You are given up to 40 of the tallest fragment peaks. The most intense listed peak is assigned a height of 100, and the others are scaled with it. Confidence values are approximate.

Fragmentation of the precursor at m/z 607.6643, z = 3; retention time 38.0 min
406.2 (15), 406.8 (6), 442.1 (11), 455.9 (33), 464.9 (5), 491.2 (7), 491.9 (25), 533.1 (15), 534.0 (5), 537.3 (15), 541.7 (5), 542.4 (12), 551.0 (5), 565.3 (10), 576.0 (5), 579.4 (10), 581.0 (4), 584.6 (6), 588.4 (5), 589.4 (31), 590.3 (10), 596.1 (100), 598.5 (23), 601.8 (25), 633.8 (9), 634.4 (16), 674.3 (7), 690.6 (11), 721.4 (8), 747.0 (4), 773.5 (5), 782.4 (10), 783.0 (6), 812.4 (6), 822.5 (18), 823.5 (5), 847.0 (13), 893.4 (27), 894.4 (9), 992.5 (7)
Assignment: QEALLHHVATIANTFR (prob. 0.99)
Mods: none
Bonds covered: 9 of 15
Fragment annotation:
- y4, 537.3
- y6, 721.4
- y7, 822.5
- y8, 893.4
- y9, 992.5
- y12++, 690.6
- y13++, 747.0
- y14++, 782.4
- y15++, 847.0
- b4, 442.1
- b8++, 464.9
- b10++, 551.0
- y3-NH3, 406.2
- y14-H2O++, 773.5
- b6-H2O, 674.3
- b7-NH3, 812.4
- b8-H2O++, 455.9
- b11-H2O++, 598.5
- y10++ or y15+++, 565.3
- y11++ or b12-H2O++, 633.8
- precursor-H2O+++, 601.8
- y7 13C, 823.5
- y8 13C, 894.4

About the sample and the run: Recorded for this sample: run type: standard; material: synthetic tryptic peptide pool. Spectra were acquired by CID fragmentation; the instrument was Orbitrap Fusion ETD. Expect fragment mass errors of up to 0.5 m/z. The peptides are synthetic standards.